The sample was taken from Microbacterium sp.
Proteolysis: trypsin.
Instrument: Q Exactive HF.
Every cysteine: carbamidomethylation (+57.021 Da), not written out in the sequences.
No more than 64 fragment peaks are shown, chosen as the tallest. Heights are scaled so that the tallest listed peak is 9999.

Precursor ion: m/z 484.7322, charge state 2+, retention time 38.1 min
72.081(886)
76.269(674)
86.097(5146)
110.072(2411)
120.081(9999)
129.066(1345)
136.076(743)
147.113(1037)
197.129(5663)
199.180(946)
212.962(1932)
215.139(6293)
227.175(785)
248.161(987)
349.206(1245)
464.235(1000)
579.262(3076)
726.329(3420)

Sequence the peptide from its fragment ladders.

Given a precursor m/z of 484.7322 and a charge of 2+, the neutral mass equals 967.450 Da.

Here is the y series, read from the C-terminus and starting from water plus a proton (19.018):
y1 147.113: +128.095 = K
y2 248.161: +101.048 = T
y3 349.206: +101.045 = T
y4 464.235: +115.029 = D
y5 579.262: +115.027 = D
y6 726.329: +147.067 = F
How far from the last y ion to MH+? 242.13 = a gap (could be E + L/I, or K + N, in either order)

The steps fix <242.13>FDDTTK, where a mass stands for residues that they leave open.

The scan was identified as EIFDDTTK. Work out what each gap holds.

Gap 242.13 -> EI (242.127)
Its calculated mass is 967.450 Da, and the precursor gives 967.450.

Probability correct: 99%
Matched peaks: 86.097 L/I immonium | 120.081 F immonium | 147.113 y1+ | 215.139 a2+ | 248.161 y2+ | 349.206 y3+ | 464.235 y4+ | 579.262 y5+ | 726.329 y6+